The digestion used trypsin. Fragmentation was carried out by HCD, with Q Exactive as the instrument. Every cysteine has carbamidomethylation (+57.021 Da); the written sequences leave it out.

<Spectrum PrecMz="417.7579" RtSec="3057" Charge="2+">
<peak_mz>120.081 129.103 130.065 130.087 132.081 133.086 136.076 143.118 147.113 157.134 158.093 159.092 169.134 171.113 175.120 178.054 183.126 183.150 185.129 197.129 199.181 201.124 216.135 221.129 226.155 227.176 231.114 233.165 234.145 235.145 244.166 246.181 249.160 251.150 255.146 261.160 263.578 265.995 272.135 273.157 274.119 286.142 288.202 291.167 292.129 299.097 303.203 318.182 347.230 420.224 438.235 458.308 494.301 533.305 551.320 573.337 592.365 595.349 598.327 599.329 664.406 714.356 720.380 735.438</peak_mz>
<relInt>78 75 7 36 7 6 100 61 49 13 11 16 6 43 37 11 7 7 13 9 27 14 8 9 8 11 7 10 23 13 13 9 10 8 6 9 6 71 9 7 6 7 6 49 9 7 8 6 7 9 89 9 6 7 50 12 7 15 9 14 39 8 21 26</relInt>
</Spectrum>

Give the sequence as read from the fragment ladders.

The precursor sits at m/z 417.7579 with charge 2+, so the neutral mass is 833.501 Da.

The y series goes from the C-terminus, and its starting value is water plus a proton (19.018):
y1 147.113: +128.095 = K
y2 234.145: +87.032 = S
y3 291.167: +57.022 = G
y4 438.235: +147.068 = F
y5 551.320: +113.085 = L/I
y6 664.406: +113.086 = L/I
y7 735.438: +71.032 = A
Gap from the last y ion to MH+: 99.07 = V

The peptide matched here is VAIIFGSK; its mass is calculated as 833.501 Da. The steps do not tell L from I, so the letters chosen there are not shown by the ladders.

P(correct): 99%
Ion assignments: y1 at 147.113; y2 at 234.145; y3 at 291.167; y4 at 438.235; y5 at 551.320; y6 at 664.406; y7 at 735.438; b2 at 171.113; y1-H2O at 129.103; y1-NH3 at 130.087; y2-H2O at 216.135; y3-H2O at 273.157; y4-H2O at 420.224; y5-H2O at 533.305; a2 at 143.118; int AI-CO at 157.134; int AI at 185.129; int II-CO at 199.181; int II at 227.176; int IF-CO at 233.165; int IF at 261.160; int FGS-H2O at 274.119; int FGS at 292.129; int IFG at 318.182; F immonium at 120.081